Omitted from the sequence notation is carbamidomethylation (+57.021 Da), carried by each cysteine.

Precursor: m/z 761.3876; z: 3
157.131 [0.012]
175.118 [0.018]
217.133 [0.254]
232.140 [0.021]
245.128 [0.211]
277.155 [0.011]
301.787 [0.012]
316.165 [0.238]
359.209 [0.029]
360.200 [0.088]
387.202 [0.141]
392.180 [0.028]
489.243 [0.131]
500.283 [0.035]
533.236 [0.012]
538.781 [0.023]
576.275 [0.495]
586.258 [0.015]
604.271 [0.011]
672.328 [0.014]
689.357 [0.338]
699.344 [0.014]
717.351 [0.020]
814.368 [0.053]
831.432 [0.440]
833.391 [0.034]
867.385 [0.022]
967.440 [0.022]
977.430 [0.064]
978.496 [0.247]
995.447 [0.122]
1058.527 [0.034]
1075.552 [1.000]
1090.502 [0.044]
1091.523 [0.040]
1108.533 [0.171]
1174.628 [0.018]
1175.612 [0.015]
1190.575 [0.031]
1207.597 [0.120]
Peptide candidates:
#1 AGLGW[Trp->Kynurenin]DLDYIVPFAAISEQGR	80%
#2 none of these	20%
Fragment assignments: 175.118 is y1 | 232.140 is y2 | 360.200 is y3 | 245.128 is y4++ | 576.275 is y5 | 689.357 is y6 | 831.432 is y8 | 978.496 is y9 | 1075.552 is y10 | 1174.628 is y11 | 489.243 is b5 | 604.271 is b6 | 717.351 is b7 | 995.447 is b9 | 1108.533 is b10 | 1207.597 is b11 | 672.328 is y6-NH3 | 1058.527 is y10-NH3 | 586.258 is b6-H2O | 699.344 is b7-H2O | 814.368 is b8-H2O | 977.430 is b9-H2O | 1090.502 is b10-H2O | 277.155 is int(YI) | 316.165 is int(PFA) | 387.202 is int(PFAA) | 392.180 is int(LDY) | 500.283 is int(PFAAI)

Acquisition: The sample analysed here came from Sordaria macrospora. The sample: strain: R19027 (wild type); genotype: wild type; genome: PRJNA391581; material: mycelium; time: 7 days; medium: BMM liquid medium; method: trypsin digestion, pH 8. The proteins underwent trypsin digestion.